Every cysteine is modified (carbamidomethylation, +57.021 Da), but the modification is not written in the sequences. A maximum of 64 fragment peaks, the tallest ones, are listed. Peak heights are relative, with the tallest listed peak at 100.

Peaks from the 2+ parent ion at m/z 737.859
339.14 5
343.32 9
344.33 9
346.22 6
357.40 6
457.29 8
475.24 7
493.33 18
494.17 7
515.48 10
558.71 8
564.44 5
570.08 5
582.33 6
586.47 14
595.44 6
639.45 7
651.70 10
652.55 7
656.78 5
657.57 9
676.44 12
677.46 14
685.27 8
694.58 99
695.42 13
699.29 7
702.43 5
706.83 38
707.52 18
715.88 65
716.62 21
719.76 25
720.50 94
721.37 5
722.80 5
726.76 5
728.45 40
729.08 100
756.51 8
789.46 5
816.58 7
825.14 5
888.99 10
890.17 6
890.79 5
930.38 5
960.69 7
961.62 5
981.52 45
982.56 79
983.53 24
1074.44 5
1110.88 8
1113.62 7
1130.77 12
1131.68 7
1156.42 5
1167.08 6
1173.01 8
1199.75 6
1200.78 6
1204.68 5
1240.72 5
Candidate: FSEEPEVAANFTK(+6)
Probability correct: 99%
Elemental formula: C60[13C]6H97N15O23; Bond coverage: 7 of 12; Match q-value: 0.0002; Source protein: Nucleolar protein 56 (Nop56, Q9D6Z1); Protein positions: 553-565; Species: Mus musculus; Observed mass: 1473.703 Da
What each peak is:
* 346.22 = b3-H2O
* 475.24 = b4-H2O
* 493.33 = b4
* 494.17 = b4 13C
* 515.48 = y4
* 586.47 = y5
* 639.45 = y6-H2O
* 657.57 = y6
* 729.08 = p-H2O(2+)
* 756.51 = y7
* 960.69 = b9
* 961.62 = b9 13C
* 982.56 = y9
* 983.53 = y9 13C
* 1074.44 = b10
* 1204.68 = b11-NH3
* 1240.72 = y11

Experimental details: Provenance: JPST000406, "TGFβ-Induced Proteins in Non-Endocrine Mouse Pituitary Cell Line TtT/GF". In terms of species, the sample is from Mus musculus. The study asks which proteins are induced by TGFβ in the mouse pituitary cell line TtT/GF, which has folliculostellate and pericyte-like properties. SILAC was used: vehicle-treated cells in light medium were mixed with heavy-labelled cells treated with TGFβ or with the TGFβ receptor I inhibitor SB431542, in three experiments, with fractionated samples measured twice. Recorded for this sample: strain: TtT/GF; material: cultured cells; silac mix: vehicle (light) and TGFβ (heavy); fraction: fraction 3. Proteins were cut into peptides with trypsin. Instrument: LTQ Orbitrap. Expect fragment mass errors of up to 0.5 m/z.